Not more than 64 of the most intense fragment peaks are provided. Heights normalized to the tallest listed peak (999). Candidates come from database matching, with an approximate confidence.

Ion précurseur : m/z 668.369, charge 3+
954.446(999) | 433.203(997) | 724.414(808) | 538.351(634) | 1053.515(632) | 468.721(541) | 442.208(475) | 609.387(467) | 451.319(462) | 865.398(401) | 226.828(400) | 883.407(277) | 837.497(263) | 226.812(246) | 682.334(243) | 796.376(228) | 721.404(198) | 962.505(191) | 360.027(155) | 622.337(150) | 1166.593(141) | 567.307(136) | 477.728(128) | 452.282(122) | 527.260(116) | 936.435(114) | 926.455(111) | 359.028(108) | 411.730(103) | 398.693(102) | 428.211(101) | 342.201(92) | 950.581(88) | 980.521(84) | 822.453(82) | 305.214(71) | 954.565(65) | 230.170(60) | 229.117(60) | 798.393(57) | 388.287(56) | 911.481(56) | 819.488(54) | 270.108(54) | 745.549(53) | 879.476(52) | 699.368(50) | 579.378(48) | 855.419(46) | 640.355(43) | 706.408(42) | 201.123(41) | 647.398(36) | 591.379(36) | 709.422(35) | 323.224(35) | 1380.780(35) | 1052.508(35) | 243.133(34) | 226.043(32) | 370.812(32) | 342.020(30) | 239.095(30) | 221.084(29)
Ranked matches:
* (tmtpro)-FDDNSAVLIN(deam)ASK(tmtpro): almost certain
Mods: a TMTpro tag on the N-terminus, deamidation on N10 and a TMTpro tag on K13
Elemental formula: C76[13C]14H145N17[15N]4O29
Matched intensity: 56%
Bonds covered: 12 of 12
Protein: Large ribosomal subunit protein uL14 (rplN, Q6MJ24)
Protein positions: 79-91
Precursor neutral mass: 2002.085 Da
Residues the ladder does not order: none
Peak labels:
954.446(999) b6 | 433.203(997) n/a | 724.414(808) y4 | 538.351(634) y2 | 1053.515(632) b7 | 468.721(541) n/a | 442.208(475) n/a | 609.387(467) y3 | 451.319(462) y1 | 865.398(401) b5-H2O | 226.828(400) n/a | 883.407(277) b5 | 837.497(263) y5 | 226.812(246) n/a | 682.334(243) b3 | 796.376(228) b4 | 721.404(198) n/a | 962.505(191) n/a | 360.027(155) n/a | 622.337(150) n/a | 1166.593(141) b8 | 567.307(136) b2 | 477.728(128) n/a | 452.282(122) b1 | 527.260(116) n/a | 936.435(114) b6-H2O | 926.455(111) a6 | 359.028(108) n/a | 411.730(103) n/a | 398.693(102) n/a | 428.211(101) n/a | 342.201(92) int LIN(deam) | 950.581(88) y6 | 980.521(84) n/a | 822.453(82) n/a | 305.214(71) intact tag | 954.565(65) n/a | 230.170(60) n/a | 229.117(60) int IN(deam) | 798.393(57) n/a | 388.287(56) n/a | 911.481(56) n/a | 819.488(54) y5-H2O | 270.108(54) n/a | 745.549(53) n/a | 879.476(52) n/a | 699.368(50) n/a | 579.378(48) n/a | 855.419(46) a5 | 640.355(43) n/a | 706.408(42) y4-H2O | 201.123(41) int IN(deam)-CO | 647.398(36) n/a | 591.379(36) y3-H2O | 709.422(35) n/a | 323.224(35) n/a | 1380.780(35) n/a | 1052.508(35) n/a | 243.133(34) n/a | 226.043(32) n/a | 370.812(32) n/a | 342.020(30) n/a | 239.095(30) n/a | 221.084(29) n/a

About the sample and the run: For digestion, trypsin was used. The instrument used was Orbitrap Fusion Lumos.